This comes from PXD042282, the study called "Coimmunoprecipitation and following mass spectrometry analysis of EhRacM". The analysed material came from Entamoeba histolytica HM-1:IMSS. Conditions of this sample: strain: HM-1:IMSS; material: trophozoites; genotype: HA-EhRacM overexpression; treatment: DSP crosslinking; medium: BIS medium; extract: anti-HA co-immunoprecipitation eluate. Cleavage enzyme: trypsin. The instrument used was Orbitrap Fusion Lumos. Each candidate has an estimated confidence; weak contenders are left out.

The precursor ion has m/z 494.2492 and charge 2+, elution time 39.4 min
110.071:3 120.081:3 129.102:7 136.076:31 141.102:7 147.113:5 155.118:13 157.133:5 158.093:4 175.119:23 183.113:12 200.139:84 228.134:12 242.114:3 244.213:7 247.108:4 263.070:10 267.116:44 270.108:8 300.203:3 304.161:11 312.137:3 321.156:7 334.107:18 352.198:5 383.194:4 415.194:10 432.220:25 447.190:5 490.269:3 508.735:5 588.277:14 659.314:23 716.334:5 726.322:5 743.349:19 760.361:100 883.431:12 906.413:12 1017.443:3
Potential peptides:
  NITASYYR (confidence 99%)
Formula: C44H66N12O14; Precursor error: +1.7 ppm; Share of listed intensity explained: 52%; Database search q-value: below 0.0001
Fragment assignments:
m/z 175.119: y1 +R
m/z 588.277: y4 +SYY
m/z 659.314: y5 +A
m/z 760.361: y6 +T
m/z 228.134: b2 +NI
m/z 158.093: y1-NH3
m/z 321.156: y2-NH3
m/z 383.194: b4-NH3
m/z 200.139: a2
m/z 136.076: imm. Y